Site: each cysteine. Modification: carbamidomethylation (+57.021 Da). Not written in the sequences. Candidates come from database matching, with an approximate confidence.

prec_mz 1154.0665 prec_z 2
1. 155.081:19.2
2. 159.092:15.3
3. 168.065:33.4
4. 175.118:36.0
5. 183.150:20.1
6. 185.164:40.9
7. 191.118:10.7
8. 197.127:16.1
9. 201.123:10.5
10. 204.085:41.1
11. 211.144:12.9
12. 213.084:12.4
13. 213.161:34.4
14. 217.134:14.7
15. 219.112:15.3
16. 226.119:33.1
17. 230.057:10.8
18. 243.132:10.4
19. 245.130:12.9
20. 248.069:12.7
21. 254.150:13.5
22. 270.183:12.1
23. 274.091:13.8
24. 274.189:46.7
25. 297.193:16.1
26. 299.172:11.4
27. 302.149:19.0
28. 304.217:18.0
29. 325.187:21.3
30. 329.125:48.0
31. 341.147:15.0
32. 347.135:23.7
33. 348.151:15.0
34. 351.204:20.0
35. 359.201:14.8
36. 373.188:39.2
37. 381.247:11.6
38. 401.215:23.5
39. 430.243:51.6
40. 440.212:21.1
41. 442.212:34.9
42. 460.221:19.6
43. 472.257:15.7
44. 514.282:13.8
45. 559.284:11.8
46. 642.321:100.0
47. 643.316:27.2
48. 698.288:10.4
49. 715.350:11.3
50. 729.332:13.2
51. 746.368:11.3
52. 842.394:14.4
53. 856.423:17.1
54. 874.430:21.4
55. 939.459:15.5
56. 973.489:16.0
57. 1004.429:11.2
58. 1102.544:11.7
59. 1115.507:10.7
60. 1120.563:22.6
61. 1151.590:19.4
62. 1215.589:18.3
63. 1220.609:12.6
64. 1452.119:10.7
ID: FPGAVDGATYILVM(+15.99)VDPDAPSR
P(correct): 99%
Also possible: none
Mods: oxidation on M14; Monoisotopic mass: 2306.1253 Da; Intensity explained: 34%; Source protein: Phosphatidylethanolamine-binding protein 4 (PEBP4, Q96S96); Taxon: Homo sapiens; Stretches of unproven order: F1-P2, D6-A8, Y10-I11, L12-M14, V15-D16, P17-D18, P20-S21
Interpreted peaks: y1 (175.118); a2 (217.134); PGA internal (226.119); b2 (245.130); b3 (302.149); PGAV internal (325.187); y3 (359.201); b4 (373.188); y4 (430.243); PGAVD internal (440.212); b5 (472.257); y6 (642.321); b8 (715.350); y13^2 (746.368); y8 (856.423); y9-64 (939.459); y11 (1215.589)

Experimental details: Material from Homo sapiens was analysed. The protein sample was treated with trypsin for digestion. Instrument = Q Exactive HF.